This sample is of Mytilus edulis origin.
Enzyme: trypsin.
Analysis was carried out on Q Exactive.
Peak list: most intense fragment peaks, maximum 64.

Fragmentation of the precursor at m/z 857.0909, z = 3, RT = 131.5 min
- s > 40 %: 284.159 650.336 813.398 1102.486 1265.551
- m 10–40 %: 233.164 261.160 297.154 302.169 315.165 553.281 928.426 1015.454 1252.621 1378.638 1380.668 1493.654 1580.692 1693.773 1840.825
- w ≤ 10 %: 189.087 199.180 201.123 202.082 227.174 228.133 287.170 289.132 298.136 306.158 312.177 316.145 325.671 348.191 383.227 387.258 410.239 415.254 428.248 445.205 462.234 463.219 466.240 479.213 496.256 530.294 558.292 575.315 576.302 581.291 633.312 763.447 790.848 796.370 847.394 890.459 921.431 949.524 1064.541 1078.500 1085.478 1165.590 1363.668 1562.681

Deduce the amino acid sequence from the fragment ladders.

A precursor at m/z 857.0909 with charge 3+ means a neutral mass of 2568.251 Da.

y fragments, read from the C-terminus, starting with one water and one proton (19.018):
y2 312.177: +293.159 = a gap that may be H + R (this step gives no order)
y4 496.256: +184.079 = a gap that may be P + S (this step gives no order)
y5 553.281: +57.025 = G
y6 650.336: +97.055 = P
y7 813.398: +163.062 = Y
y8 928.426: +115.028 = D
y9 1015.454: +87.028 = S
y10 1102.486: +87.032 = S
y11 1265.551: +163.065 = Y
y12 1378.638: +113.087 = L/I
y13 1493.654: +115.016 = D
y14 1580.692: +87.038 = S
y15 1693.773: +113.081 = L/I
y16 1840.825: +147.052 = F
Difference between MH+ and the last y ion: 728.43 = an unassigned stretch

b series read N-terminus first; origin at a proton (1.007):
b2 189.087: +188.080 = a gap that may be G + M, or S + T (this step gives no order)
b3 302.169: +113.082 = L/I
b4 415.254: +113.085 = L/I

From b 415.254, y 1840.825 and the neutral mass: 314.19 = a gap that may be K + W (this step gives no order)

Sequence with mass gaps: [188.080]LL[314.19]FLSDLYSSDYPG[184.079][293.159]. Leu and Ile weigh the same, so both are written L.

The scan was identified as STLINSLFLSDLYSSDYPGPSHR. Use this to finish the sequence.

Gap 188.080 -> ST (188.080)
Gap 314.19 -> NSL (314.159)
Gap 184.079 -> PS (184.085)
Gap 293.159 -> HR (293.160)
Total: 2568.250 Da calculated, 2568.251 Da from the precursor.

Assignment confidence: secure
Peak identities: 189.087 -> b2 | 199.180 -> int LI-28 | 201.123 -> int SL | 202.082 -> int NS | 227.174 -> int LI | 228.133 -> int IN | 233.164 -> int LF-28 | 261.160 -> int LF | 284.159 -> b3-18 | 297.154 -> int INS-18 | 302.169 -> b3 | 312.177 -> y2 | 315.165 -> int INS | 325.671 -> y6^2 | 348.191 -> int SLF | 387.258 -> a4 | 415.254 -> b4 | 428.248 -> int LINS | 462.234 -> int NSLF | 463.219 -> int FLSD | 479.213 -> int SDLY | 496.256 -> y4 | 553.281 -> y5 | 633.312 -> y6-17 | 650.336 -> y6 | 790.848 -> y14^2 | 796.370 -> y7-17 | 813.398 -> y7 | 847.394 -> y15^2 | 928.426 -> y8 | 1015.454 -> y9 | 1102.486 -> y10 | 1265.551 -> y11 | 1378.638 -> y12 | 1493.654 -> y13 | 1562.681 -> y14-18 | 1580.692 -> y14 | 1693.773 -> y15 | 1840.825 -> y16